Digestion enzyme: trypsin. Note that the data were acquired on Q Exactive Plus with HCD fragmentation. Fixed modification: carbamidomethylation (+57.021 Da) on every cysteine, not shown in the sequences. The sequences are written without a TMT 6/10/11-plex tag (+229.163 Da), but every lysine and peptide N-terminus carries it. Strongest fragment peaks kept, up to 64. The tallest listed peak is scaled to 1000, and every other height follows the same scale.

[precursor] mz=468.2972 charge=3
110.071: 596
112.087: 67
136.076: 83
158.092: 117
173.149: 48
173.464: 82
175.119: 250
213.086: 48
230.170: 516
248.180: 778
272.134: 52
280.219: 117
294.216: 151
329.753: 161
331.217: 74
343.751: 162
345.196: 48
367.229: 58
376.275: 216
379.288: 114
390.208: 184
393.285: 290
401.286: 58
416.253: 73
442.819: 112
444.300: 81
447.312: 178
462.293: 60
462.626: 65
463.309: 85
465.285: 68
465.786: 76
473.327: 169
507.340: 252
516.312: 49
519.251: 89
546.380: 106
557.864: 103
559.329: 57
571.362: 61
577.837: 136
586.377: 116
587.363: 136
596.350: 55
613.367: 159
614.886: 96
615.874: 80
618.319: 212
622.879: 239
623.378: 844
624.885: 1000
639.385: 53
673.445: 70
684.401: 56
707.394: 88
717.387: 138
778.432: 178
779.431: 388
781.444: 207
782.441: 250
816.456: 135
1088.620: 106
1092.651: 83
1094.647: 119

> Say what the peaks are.
- 112.09: imm. R-NH3
- 158.09: y1-NH3
- 175.12: y1
- 230.17: intact tag
- 272.13: y3-NH3
- 294.22: b1++
- 343.75: b2++
- 390.21: y4
- 393.29: b3++
- 442.82: b4++
- 462.29: p-H2O+++
- 462.63: p-NH3+++
- 507.34: b5++
- 519.25: y5
- 557.86: b6++
- 586.38: b7++
- 614.89: b8++
- 618.32: y6
- 717.39: y7
- 816.46: y8

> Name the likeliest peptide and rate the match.
KVVVETGGR 0.99

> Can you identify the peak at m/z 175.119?
Peak at m/z 175.119, assigned y1: the last residue (R), charge 1+.

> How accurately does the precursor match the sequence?
The expected m/z is 468.2976, making the error -0.8 ppm.

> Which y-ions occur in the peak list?
y1, y4, y5, y6, y7 and y8.